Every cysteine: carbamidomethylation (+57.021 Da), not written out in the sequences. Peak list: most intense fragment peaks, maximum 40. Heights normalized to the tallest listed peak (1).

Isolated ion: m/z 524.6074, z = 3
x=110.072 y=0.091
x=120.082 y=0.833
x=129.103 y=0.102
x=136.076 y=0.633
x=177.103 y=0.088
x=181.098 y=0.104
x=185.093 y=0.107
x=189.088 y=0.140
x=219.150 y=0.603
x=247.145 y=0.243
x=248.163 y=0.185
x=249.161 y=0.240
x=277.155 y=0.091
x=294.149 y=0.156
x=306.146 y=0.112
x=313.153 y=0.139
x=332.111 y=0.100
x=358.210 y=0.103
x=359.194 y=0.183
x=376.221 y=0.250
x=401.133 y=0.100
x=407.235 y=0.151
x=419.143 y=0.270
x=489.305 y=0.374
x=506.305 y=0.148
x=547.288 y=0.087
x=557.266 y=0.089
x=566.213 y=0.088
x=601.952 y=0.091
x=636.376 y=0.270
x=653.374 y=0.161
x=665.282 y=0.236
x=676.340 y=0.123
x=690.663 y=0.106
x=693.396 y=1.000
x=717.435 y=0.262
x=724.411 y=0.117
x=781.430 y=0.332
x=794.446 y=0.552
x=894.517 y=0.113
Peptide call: VFSTDDLTGFLQTK
Probability correct: 99%
PTMs: none
Formula: C71H110N16O24
Calculated mass: 1570.7879 Da
Error: +7.9 ppm
Explained intensity: 61%
Protein: rRNA methyltransferase 1, mitochondrial (MRM1, Q6IN84)
Residues: 201-214
Measured neutral mass: 1570.800 Da
Order not shown by the fragments: V1-F2, S3-D6, T13-K14
Fragment ions: y2 (248.163); y3 (376.221); y4 (489.305); y5 (636.376); y6 (693.396); y7 (794.446); b2 (247.145); b6 (665.282); y1-H2O (129.103); y3-H2O (358.210); y3-NH3 (359.194); a2 (219.150); ST internal (189.088); TGF internal (306.146); TDD internal (332.111); STDD internal (419.143); Imm-F (120.082)

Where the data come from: Species: Homo sapiens. Fragmented using HCD.